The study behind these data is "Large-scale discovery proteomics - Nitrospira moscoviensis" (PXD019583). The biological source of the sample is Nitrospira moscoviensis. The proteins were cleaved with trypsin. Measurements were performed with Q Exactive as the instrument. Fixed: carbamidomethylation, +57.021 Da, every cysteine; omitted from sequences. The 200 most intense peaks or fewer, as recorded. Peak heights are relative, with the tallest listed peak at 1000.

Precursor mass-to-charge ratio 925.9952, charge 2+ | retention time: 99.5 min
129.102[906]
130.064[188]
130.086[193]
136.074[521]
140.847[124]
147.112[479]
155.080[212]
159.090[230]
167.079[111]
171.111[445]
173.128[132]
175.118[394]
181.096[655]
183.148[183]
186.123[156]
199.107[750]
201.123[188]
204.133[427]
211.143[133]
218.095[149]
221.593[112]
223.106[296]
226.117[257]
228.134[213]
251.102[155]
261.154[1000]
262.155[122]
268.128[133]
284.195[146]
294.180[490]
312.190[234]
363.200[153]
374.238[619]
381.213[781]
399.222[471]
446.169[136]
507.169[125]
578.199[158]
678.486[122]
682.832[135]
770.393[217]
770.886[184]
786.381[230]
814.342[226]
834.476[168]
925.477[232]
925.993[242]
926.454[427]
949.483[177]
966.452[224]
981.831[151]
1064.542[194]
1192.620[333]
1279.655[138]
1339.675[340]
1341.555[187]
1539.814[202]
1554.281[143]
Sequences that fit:
#1 PTISIFKDDFEALLGGK | 0.99
Modifications: none | Formula: C86H135N19O26 | Calculated mass: 1849.9826 Da | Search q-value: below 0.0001 | Protein match: phenylalanine--tRNA ligase (pheT, A0A0K2G731) | Protein positions: 2-18 | Measured neutral mass: 1849.976 Da | Order not shown by the fragments: P1-T2, F10-A12
Identified fragments:
mz,ion
129.102,y1-H2O
130.086,y1-NH3
147.112,y1
171.111,a2
173.128,internal IS-CO
181.096,b2-H2O
186.123,y2-H2O
199.107,b2
201.123,internal IS
204.133,y2
228.134,internal LGG
261.154,y3
262.155,y3 iso1
284.195,a3
294.180,b3-H2O
312.190,b3
374.238,y4
381.213,b4-H2O
399.222,b4
507.169,internal DDFE
682.832,b12^2+
770.393,y14^2+
834.476,y8
925.993,precursor^2+
949.483,y9
1064.542,y10
1192.620,y11
1339.675,y12
1539.814,y14